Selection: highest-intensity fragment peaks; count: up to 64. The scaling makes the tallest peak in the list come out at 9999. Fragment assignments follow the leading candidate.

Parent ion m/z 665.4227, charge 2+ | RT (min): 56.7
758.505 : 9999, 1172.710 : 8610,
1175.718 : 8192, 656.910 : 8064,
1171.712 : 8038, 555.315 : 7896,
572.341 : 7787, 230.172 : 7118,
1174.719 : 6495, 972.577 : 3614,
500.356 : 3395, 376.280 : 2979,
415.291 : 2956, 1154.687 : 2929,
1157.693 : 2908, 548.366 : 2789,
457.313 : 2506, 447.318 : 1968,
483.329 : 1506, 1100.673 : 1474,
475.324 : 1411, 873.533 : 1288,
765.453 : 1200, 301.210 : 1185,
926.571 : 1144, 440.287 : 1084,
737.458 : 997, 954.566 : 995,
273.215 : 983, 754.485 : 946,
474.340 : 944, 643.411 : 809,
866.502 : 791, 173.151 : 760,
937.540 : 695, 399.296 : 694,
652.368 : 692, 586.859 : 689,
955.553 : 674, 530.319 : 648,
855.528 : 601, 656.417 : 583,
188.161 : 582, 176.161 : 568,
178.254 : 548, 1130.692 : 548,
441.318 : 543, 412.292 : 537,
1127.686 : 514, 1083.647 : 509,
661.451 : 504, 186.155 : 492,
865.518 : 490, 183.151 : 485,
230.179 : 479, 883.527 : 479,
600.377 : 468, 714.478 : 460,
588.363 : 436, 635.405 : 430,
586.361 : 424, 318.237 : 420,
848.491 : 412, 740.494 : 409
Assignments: 230.172 whole tag; 273.215 a(1); 301.210 b(1); 376.280 y(1); 440.287 b(2)-NH3; 447.318 y(2); 457.313 b(2); 548.366 y(3); 555.315 b(3)-NH3; 572.341 b(3); 652.368 b(4)-NH3; 656.417 p-H2O++; 656.910 p-NH3++; 661.451 y(4); 740.494 y(5)-H2O; 758.505 y(5); 765.453 b(5)-NH3; 855.528 y(6)-H2O; 865.518 b(6)-H2O; 866.502 b(6)-NH3; 873.533 y(6); 883.527 b(6); 926.571 a(7); 937.540 b(7)-NH3; 954.566 b(7)
First choice: (tmt)-ARDPITAK(tmt) - near certain
PTMs: a TMT 6/10/11-plex tag on the N-terminus and a TMT 6/10/11-plex tag on K8 | Formula: C53[13C]8H106N14[15N]2O16 | Precursor error: +9.5 ppm | Matched intensity: 49% | Bonds covered: 7 of 7 | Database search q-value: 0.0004 | Protein match: Ribose-phosphate pyrophosphokinase (prs, B8FY56) | Species: Desulfitobacterium hafniense | Observed mass: 1328.831 Da | Stretches of unproven order: none

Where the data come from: Species: Desulfitobacterium hafniense DCB-2. Sample details: strain: DCB-2; material: cells; extract: OFF-Gel peptide fraction; fraction: 12. Digestion: trypsin. Peptides were fragmented with HCD and the spectra were recorded on Orbitrap Fusion Lumos.